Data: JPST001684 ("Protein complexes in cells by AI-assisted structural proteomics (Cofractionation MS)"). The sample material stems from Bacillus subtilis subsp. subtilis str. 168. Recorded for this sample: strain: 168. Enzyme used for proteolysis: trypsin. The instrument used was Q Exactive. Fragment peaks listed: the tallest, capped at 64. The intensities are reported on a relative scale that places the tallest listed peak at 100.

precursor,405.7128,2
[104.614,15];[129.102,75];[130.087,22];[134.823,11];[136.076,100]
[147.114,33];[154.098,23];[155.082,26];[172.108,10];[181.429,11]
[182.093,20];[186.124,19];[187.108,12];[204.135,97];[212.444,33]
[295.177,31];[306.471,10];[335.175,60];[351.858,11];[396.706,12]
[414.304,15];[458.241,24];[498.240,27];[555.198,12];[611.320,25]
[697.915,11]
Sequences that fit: {"QALYMGK": "firm, 99%"}
Matched intensity: 76% | Bonds covered: 5 of 6 | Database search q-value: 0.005 | From protein: 6-phosphogluconate dehydrogenase, NAD(+)-dependent, decarboxylating (gntZ, P12013)
Peak labels:
[104.614,15] none;[129.102,75] y1-H2O;[130.087,22] y1-NH3;[134.823,11] none;[136.076,100] immonium Y
[147.114,33] y1;[154.098,23] none;[155.082,26] none;[172.108,10] a2;[181.429,11] none
[182.093,20] b2-H2O;[186.124,19] y2-H2O;[187.108,12] y2-NH3;[204.135,97] y2;[212.444,33] none
[295.177,31] b3-H2O;[306.471,10] none;[335.175,60] y3;[351.858,11] none;[396.706,12] parent-H2O++
[414.304,15] none;[458.241,24] b4-H2O;[498.240,27] y4;[555.198,12] none;[611.320,25] y5
[697.915,11] none